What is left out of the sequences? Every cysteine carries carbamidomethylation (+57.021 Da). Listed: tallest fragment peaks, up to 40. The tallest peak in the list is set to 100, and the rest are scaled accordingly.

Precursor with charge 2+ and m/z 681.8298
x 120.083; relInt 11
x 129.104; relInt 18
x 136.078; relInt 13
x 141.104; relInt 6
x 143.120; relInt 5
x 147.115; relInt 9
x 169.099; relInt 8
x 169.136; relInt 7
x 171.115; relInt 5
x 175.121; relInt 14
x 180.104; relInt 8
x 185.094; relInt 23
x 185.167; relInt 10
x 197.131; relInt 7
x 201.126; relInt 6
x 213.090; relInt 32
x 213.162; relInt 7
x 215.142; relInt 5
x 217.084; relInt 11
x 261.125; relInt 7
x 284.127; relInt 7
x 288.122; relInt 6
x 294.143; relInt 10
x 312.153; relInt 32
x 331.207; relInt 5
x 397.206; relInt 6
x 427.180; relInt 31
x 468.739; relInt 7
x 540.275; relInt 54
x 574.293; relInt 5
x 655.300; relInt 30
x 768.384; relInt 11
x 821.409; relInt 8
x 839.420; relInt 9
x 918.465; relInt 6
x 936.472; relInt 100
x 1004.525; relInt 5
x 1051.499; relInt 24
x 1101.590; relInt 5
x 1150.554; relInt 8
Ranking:
1) DPVDPAIN[Deamidated]YTTR (confidence 99%)
PTMs: deamidation on N8
Molecular formula: C59H91N15O22
Error: -0.9 ppm
Bonds covered: 6 of 11
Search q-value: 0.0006
Observed mass: 1361.645 Da
Residues the ladder does not order: D1-V3, Y9-R12
Assigned peaks: {"y(4)": 540.28, "y(5) +N[Deamidated]": 655.30, "y(6) +I": 768.38, "y(7) +A": 839.42, "y(8) +P": 936.47, "y(8)^2+": 468.74, "y(9) +D": 1051.50, "b(3) +DPV": 312.15, "b(4) +D": 427.18, "y(7)-H2O": 821.41, "y(8)-H2O": 918.47, "b(3)-H2O": 294.14, "int DPAI": 397.21}

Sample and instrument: Peptides were generated by digestion with trypsin. The spectra come from Q Exactive Plus, and fragmentation was by HCD.